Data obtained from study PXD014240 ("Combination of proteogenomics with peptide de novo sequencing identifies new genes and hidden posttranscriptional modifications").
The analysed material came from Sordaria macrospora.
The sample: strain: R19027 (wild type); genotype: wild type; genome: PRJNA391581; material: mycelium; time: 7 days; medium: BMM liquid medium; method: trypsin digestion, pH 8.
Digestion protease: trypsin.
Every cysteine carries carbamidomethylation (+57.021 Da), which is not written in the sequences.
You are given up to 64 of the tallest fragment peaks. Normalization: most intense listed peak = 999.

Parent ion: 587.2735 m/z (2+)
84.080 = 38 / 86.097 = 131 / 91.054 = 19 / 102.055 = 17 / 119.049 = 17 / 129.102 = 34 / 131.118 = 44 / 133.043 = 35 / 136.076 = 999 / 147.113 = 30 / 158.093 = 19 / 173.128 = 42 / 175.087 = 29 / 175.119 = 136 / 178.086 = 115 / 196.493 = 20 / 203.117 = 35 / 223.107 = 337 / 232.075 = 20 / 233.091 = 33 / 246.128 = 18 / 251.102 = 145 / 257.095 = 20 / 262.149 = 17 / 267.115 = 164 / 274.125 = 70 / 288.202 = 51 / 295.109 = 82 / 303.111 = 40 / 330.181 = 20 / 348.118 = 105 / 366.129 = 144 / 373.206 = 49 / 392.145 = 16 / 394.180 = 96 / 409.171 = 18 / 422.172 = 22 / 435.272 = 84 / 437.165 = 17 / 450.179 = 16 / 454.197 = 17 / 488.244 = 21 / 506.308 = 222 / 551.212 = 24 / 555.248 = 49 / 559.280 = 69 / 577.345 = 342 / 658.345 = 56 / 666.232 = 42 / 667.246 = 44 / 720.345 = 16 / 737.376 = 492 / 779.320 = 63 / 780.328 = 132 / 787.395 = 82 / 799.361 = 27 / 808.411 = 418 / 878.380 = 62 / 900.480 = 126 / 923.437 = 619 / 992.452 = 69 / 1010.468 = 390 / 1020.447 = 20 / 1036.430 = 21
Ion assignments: 175.12 [y(1) +R], 288.20 [y(2) +L], 435.27 [y(3) +F], 506.31 [y(4) +A], 577.35 [y(5) +A], 737.38 [y(6) +C], 808.41 [y(7) +A], 923.44 [y(8) +D], 1010.47 [y(9) +S], 251.10 [b(2) +YS], 366.13 [b(3) +D], 437.17 [b(4) +A], 158.09 [y(1)-17], 720.35 [y(6)-17], 992.45 [y(9)-18], 233.09 [b(2)-18], 348.12 [b(3)-18], 223.11 [a(2)], 409.17 [a(4)], 232.08 [int AC], 303.11 [int ACA], 450.18 [int CAAF], 86.10 [immonium L/I], 133.04 [immonium C(cam)], 136.08 [immonium Y]
ID: YSDACAAFLR
Probability: 99%
PTMs: only the fixed ones
Molecular formula: C51H76N14O16S
Theoretical neutral mass: 1172.5284 Da
Matched intensity: 72%
Bond coverage: 9 of 9
Measured neutral mass: 1172.532 Da
Stretches of unproven order: none